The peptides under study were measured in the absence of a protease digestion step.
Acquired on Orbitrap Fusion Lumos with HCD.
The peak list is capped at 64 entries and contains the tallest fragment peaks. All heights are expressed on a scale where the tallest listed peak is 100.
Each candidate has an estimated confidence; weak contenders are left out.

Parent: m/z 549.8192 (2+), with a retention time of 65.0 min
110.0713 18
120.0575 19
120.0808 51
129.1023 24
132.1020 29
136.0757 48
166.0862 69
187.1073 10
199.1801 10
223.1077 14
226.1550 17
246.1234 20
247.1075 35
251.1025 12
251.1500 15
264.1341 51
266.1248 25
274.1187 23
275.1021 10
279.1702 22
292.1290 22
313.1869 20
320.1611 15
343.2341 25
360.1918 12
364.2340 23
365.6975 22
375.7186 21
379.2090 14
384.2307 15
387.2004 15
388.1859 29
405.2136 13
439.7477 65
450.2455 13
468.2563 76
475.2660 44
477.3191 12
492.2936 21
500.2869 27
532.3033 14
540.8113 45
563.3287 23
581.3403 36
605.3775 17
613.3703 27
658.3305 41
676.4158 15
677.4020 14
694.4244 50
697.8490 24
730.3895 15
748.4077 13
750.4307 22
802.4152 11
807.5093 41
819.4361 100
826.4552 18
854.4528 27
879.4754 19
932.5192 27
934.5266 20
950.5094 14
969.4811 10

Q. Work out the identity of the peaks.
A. [(468.26, "y4"), (439.75, "b7-H2O²⁺"), (264.13, "a2"), (694.42, "y6"), (136.08, "Y immonium"), (540.81, "precursor-H2O²⁺"), (475.27, "b8-H2O²⁺"), (807.51, "y7"), (581.34, "y5"), (132.10, "y1"), (388.19, "b3-NH3"), (500.29, "b4-H2O"), (613.37, "b5-H2O"), (266.12, "HQ internal"), (274.12, "b2-H2O"), (364.23, "LIH internal"), (750.43, "b6-H2O"), (292.13, "b2"), (492.29, "LIHQ internal"), (375.72, "b6-H2O²⁺"), (313.19, "y3-H2O"), (879.48, "b7-NH3"), (110.07, "H immonium"), (387.20, "b3-H2O"), (251.15, "IH internal"), (677.40, "y6-NH3"), (379.21, "IHQ internal"), (950.51, "b8-NH3"), (405.21, "b3"), (450.25, "y4-H2O"), (477.32, "ILIH internal"), (275.10, "b2-NH3")]

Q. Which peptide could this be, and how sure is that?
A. QYILIHQAL - 99%

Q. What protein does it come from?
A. Receptor-type tyrosine-protein phosphatase C (PTPRC, P08575), residues 901 to 909.

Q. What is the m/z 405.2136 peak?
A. The peak at m/z 405.2136 belongs to b3, i.e. the first 3 residues (QYI), charge 1+.